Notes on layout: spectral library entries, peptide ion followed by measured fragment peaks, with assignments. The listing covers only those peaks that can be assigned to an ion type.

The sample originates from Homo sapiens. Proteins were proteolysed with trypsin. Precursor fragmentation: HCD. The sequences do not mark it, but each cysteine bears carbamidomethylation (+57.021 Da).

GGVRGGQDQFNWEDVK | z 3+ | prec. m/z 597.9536
{1048.476, 15} <y8-NH3>
{1002.475, 16} <b10>
{974.483, 12} <a10>
{937.442, 70} <y7>
{920.419, 15} <y7-NH3>
{855.404, 73} <b9>
{790.373, 91} <y6>
{773.348, 27} <y6-NH3>
{765.327, 14} <b14-NH3++>
{727.347, 100} <b8>
{710.320, 18} <b8-NH3>
{676.333, 61} <y5>
{612.323, 57} <b7>
{584.329, 15} <a7>
{545.200, 13} <internal NWED>
{490.251, 31} <y4>
{484.260, 19} <b6>
{431.159, 18} <internal WED>
{370.219, 21} <b4>
{364.178, 40} <b8++>
{361.209, 29} <y3>
{246.181, 63} <y2>
{244.093, 16} <internal QD>
{159.092, 20} <immonium W>
{147.113, 38} <y1>
{130.087, 17} <y1-NH3>
{129.102, 33} <y1-H2O>
Posterior probability: 0.99

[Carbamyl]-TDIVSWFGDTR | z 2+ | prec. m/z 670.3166
{967.466, 49} <y8>
{868.397, 100} <y7>
{781.361, 27} <y6>
{595.282, 17} <y5>
{448.213, 6} <y4>
{373.172, 58} <b3>
{345.177, 40} <a3>
{276.168, 58} <y2>
{260.088, 9} <b2>
{242.077, 35} <b2-H2O>
{175.119, 5} <y1>
Posterior probability: 0.99